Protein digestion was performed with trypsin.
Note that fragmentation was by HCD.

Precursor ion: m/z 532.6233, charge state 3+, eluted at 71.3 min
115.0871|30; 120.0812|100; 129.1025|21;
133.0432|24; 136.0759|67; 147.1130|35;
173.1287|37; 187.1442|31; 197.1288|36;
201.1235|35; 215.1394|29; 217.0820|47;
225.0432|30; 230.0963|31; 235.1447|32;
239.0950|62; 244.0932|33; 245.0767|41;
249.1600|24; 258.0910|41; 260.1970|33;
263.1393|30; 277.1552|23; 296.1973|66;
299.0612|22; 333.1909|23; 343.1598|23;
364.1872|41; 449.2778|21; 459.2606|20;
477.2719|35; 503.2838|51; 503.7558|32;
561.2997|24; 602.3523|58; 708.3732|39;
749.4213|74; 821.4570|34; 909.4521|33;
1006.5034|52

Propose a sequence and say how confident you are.
ITVYLPC[Carbamidomethyl]FVNELK
Confidence in the match: 0.99

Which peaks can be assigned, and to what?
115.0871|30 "none"; 120.0812|100 "imm. F"; 129.1025|21 "y1-H2O";
133.0432|24 "imm. C(cam)"; 136.0759|67 "imm. Y"; 147.1130|35 "y1";
173.1287|37 "internal TV-CO"; 187.1442|31 "a2"; 197.1288|36 "b2-H2O";
201.1235|35 "internal TV"; 215.1394|29 "b2"; 217.0820|47 "none";
225.0432|30 "none"; 230.0963|31 "internal PC[Carbamidomethyl]-CO"; 235.1447|32 "internal VY-CO";
239.0950|62 "none"; 244.0932|33 "internal NE"; 245.0767|41 "none";
249.1600|24 "internal YL-CO"; 258.0910|41 "internal PC[Carbamidomethyl]"; 260.1970|33 "y2";
263.1393|30 "internal VY"; 277.1552|23 "internal YL"; 296.1973|66 "b3-H2O";
299.0612|22 "none"; 333.1909|23 "none"; 343.1598|23 "internal VNE";
364.1872|41 "internal TVY"; 449.2778|21 "a4"; 459.2606|20 "b4-H2O";
477.2719|35 "b4"; 503.2838|51 "y4"; 503.7558|32 "y8++";
561.2997|24 "none"; 602.3523|58 "y5"; 708.3732|39 "none";
749.4213|74 "y6"; 821.4570|34 "none"; 909.4521|33 "y7";
1006.5034|52 "y8"